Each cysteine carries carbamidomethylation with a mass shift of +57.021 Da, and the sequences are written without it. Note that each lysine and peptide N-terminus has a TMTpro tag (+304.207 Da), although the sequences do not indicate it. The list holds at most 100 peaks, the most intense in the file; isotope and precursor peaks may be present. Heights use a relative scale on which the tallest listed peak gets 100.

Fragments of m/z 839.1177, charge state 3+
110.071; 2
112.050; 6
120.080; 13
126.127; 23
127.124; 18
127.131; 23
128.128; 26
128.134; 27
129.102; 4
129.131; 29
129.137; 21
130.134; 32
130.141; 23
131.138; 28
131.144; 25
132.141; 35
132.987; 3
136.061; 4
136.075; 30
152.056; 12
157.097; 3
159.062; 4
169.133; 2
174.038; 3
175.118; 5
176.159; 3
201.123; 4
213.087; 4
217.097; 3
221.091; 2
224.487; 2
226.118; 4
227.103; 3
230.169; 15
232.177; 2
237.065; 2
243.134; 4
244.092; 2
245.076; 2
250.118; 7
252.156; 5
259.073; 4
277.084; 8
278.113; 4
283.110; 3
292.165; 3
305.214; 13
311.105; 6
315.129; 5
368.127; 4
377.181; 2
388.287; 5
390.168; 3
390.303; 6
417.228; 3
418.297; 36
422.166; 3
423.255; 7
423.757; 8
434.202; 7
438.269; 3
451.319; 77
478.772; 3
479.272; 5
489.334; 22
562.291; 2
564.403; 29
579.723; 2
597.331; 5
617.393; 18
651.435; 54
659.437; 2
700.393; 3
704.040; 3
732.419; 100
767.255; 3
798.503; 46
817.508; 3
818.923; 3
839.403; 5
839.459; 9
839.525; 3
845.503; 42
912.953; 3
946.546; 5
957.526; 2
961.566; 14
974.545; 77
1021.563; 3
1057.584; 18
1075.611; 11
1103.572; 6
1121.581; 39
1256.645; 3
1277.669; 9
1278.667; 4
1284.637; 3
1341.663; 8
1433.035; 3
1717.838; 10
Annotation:
y1: 451.32
y2: 564.40
y3: 651.44
y4: 798.50
y5: 961.57
y6: 1075.61
b1: 418.30
b2: 489.33
b3: 617.39
b4: 732.42
b5: 845.50
b6: 974.55
b7: 1121.58
b8: 1284.64
b9: 1341.66
b12: 1717.84
b6-NH3: 957.53
b7-CH4SO: 1057.58
b7-H2O: 1103.57
b9-CH4SO: 1277.67
a1: 390.30
a5: 817.51
a6: 946.55
a8: 1256.65
internal-GV-CO: 129.10
internal-GV: 157.10
internal-SI: 201.12
internal-YG: 221.09
internal-LE: 243.13
internal-QD: 244.09
internal-NY-CO: 250.12
internal-EM(+15.99)-H2O: 259.07
internal-EM(+15.99): 277.08
internal-NY: 278.11
internal-M(+15.99)Y-CO: 283.11
internal-M(+15.99)Y: 311.11
internal-AQD: 315.13
internal-M(+15.99)YG: 368.13
internal-VNY: 377.18
internal-LEM(+15.99): 390.17
internal-YGVN: 434.20
imm. F: 120.08
imm. Y: 136.08
cleaved tag: 305.21
reporter: 126.13
reporter: 127.12
reporter: 127.13
reporter: 128.13
reporter: 128.13
reporter: 129.13
reporter: 129.14
reporter: 130.13
reporter: 130.14
reporter: 131.14
reporter: 131.14
reporter: 132.14
b9-CH4SO iso1: 1278.67
Possible identities:
* IAQDLEM(+15.99)YGVNYFSIK, probability 99%
Calculated monoisotopic mass: 2514.3325 Da
Cleavages seen: 15 of 15
Residues whose order the peaks leave open: none

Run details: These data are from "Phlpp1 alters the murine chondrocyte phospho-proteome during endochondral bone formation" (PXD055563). Origin (species): Mus musculus. The proteins were cleaved with trypsin. Analysis was carried out on Orbitrap Fusion Lumos.